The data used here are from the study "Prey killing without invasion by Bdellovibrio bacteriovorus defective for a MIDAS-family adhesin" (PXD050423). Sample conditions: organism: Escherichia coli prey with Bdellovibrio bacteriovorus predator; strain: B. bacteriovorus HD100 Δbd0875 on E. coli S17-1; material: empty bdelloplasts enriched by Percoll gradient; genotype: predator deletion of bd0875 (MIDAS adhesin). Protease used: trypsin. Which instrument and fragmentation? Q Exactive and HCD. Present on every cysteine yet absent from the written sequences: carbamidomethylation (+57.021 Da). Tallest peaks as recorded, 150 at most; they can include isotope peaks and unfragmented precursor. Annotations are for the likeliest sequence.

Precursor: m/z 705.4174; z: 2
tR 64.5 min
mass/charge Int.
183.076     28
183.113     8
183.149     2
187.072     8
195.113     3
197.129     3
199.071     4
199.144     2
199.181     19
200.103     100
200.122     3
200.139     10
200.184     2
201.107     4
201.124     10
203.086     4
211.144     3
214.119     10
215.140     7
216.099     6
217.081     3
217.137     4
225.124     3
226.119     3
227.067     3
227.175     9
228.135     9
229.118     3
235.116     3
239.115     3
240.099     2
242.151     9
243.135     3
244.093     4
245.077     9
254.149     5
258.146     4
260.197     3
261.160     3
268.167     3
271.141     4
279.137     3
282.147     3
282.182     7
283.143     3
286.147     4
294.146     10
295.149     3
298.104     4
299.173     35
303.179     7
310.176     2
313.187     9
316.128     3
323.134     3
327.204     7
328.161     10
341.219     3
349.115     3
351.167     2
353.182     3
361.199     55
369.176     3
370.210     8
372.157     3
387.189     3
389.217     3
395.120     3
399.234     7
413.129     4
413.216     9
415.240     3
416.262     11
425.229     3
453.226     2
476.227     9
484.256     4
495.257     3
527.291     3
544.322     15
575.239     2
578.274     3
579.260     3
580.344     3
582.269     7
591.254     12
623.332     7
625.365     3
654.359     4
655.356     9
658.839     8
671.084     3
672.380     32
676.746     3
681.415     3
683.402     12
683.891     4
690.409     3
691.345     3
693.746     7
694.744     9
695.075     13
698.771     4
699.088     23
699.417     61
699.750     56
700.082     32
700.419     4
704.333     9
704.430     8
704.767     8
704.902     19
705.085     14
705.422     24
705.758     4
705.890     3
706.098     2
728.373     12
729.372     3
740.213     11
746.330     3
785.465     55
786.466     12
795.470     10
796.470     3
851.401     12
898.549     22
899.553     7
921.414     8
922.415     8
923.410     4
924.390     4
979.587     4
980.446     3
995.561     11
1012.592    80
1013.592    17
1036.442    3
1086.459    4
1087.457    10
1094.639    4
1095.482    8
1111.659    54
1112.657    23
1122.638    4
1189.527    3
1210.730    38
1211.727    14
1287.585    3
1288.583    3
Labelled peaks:
200.103,b2
1012.592,y8
785.465,y6
1111.659,y9
1210.730,y10
299.173,b3
672.380,y5
183.076,b2-17
1112.657,y9 M+1
898.549,y7
199.181,int(LL-28)
1013.592,y8 M+1
544.322,y4
1211.727,y10 M+1
786.466,y6 M+1
416.262,y3
995.561,y8-17
214.119,int(VN)
200.139,int(QV-28)
655.356,y5-17
227.175,int(LL)
242.151,int(LQ)
313.187,int(VVN)
228.135,int(QV)
370.210,int(LQQ)
399.234,y3-17
303.179,y2
899.553,y7 M+1
327.204,int(QVV)
1094.639,y9-17
625.365,b6
527.291,y4-17
341.219,int(NLL)
495.257,b5-17
282.147,b3-17
199.144,int(VV)
Sequence: AQVVNLLQQLQR
Probability correct: 0.99
PTMs: none
Measured neutral mass: 1408.820 Da
Cleavage: one end was not made by the enzyme
Residues whose order the peaks leave open: A1-Q2, Q11-R12